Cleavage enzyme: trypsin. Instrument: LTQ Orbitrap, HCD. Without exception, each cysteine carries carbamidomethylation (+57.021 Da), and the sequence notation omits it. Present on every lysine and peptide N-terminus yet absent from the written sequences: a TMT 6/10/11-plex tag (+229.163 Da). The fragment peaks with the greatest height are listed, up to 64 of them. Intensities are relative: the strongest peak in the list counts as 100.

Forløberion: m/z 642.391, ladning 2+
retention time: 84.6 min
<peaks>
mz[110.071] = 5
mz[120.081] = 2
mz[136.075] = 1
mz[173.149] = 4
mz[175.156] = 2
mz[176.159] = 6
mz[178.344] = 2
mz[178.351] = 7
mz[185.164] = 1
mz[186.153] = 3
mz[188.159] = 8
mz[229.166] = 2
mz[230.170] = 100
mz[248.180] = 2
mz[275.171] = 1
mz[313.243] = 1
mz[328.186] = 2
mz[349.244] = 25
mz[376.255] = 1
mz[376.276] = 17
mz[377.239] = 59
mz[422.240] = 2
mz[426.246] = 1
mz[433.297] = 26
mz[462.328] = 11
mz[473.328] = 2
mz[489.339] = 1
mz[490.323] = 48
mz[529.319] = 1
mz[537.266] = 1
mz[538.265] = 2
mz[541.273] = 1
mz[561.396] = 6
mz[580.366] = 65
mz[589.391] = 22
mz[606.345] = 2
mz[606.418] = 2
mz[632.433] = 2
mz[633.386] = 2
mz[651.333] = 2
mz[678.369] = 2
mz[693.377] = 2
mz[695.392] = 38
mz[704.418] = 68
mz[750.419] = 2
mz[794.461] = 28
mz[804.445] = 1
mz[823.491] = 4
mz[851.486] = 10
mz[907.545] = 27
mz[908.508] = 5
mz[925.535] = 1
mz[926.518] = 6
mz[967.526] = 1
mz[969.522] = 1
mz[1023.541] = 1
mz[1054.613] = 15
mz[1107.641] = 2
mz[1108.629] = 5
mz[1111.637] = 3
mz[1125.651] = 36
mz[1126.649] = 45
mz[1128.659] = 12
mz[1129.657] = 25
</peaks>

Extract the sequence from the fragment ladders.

Given a precursor m/z of 642.391 and a charge of 2+, the neutral mass equals 1282.767 Da.

From a start of water plus a proton (19.018), the y ions read from the C-terminal end:
y1 376.276: +357.258 = K(+229.16)
y2 433.297: +57.021 = G
y3 580.366: +147.069 = F
y4 695.392: +115.026 = D
y5 794.461: +99.069 = V
y6 907.545: +113.084 = L/I
Going from the last y ion to the whole peptide (MH+): 376.23 = F with the terminal +229.16

We read the b series from the N-terminus, starting from a proton (1.007):
b1 377.239: +376.232 = F with the terminal +229.16
b2 490.323: +113.084 = L/I
b3 589.391: +99.068 = V
b4 704.418: +115.027 = D
b5 851.486: +147.068 = F
b6 908.508: +57.022 = G
Remaining mass between the last b ion and MH+ - H2O: 357.26 = K(+229.16)

Matched to FLVDFGK, 1282.769 Da calc. The masses do not tell L from I, so that choice is not read from the ladders.

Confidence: 0.99
Ion assignments: 120.081: immonium F, 230.170: intact tag, 328.186: int. LVD, 349.244: a1, 376.276: y1, 377.239: b1, 433.297: y2, 462.328: a2, 490.323: b2, 561.396: a3, 580.366: y3, 589.391: b3, 633.386: precursor-H2O(2+), 678.369: y4-NH3, 695.392: y4, 704.418: b4, 794.461: y5, 823.491: a5, 851.486: b5, 907.545: y6, 908.508: b6